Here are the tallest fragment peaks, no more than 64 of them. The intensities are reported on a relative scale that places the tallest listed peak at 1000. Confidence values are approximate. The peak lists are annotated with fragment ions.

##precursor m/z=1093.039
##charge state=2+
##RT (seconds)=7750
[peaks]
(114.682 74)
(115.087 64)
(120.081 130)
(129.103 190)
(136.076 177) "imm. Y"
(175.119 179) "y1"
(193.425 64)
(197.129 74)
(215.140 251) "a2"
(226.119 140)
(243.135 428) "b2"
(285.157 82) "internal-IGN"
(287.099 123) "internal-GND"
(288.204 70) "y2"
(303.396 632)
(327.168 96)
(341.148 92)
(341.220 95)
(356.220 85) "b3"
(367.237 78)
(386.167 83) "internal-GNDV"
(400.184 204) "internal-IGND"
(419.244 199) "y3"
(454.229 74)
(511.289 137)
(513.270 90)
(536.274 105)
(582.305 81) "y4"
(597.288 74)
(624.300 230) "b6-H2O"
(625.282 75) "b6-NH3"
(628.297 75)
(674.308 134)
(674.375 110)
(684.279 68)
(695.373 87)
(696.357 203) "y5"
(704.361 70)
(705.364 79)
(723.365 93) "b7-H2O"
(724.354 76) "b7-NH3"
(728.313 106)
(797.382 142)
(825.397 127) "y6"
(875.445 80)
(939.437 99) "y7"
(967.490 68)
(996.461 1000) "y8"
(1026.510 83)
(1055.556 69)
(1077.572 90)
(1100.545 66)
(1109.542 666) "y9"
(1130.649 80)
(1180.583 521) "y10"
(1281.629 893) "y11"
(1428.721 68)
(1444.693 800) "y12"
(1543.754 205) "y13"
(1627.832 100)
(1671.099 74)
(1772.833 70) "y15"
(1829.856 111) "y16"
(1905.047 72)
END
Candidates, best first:
  ELIGNDVYTALGNENYMIR: 99%
Mods: none
Elemental formula: C95H149N25O32S
Monoisotopic mass: 2184.0521 Da
Backbone bonds with an ion: 16 of 18
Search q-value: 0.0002
Protein: RH47216p (CG10220, A1Z9W2)
Taxon: Drosophila melanogaster
Neutral mass: 2184.063 Da

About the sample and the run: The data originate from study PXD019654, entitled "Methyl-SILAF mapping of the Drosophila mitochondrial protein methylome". Sample: Drosophila melanogaster. Digestion enzyme: trypsin. Fragmentation was carried out by HCD.